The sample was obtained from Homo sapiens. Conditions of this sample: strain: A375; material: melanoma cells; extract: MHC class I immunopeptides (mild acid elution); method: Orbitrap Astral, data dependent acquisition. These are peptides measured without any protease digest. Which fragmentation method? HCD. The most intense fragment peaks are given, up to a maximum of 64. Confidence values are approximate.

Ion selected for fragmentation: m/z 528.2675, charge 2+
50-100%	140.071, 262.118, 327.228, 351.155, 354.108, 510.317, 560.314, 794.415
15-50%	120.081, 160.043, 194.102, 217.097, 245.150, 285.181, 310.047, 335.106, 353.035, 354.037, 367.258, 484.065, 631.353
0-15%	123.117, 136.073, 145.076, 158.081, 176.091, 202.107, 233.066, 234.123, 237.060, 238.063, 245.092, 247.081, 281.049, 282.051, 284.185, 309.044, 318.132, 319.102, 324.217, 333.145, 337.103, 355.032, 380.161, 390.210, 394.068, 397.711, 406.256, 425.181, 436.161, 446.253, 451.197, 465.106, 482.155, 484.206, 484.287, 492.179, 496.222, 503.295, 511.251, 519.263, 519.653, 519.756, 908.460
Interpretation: FNYAGLQRS
Confidence: 99%
Next best: none
Modifications: none
Calculated mass: 1054.5196 Da
Mass error: +0.8 ppm
Cleavages seen: 6 of 8
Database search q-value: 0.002
Source protein: Beta-glucuronidase (GUSB, P08236)
Location: 209-217
Peak identities: 120.081: immonium F | 136.073: immonium Y | 234.123: a2 | 245.092: b2-NH3 | 262.118: b2 | 390.210: y3 | 397.711: y7^2 | 425.181: b3 | 496.222: b4 | 503.295: y4 | 519.263: precursor-H2O^2 | 519.756: precursor-NH3^2 | 560.314: y5 | 631.353: y6 | 794.415: y7 | 908.460: y8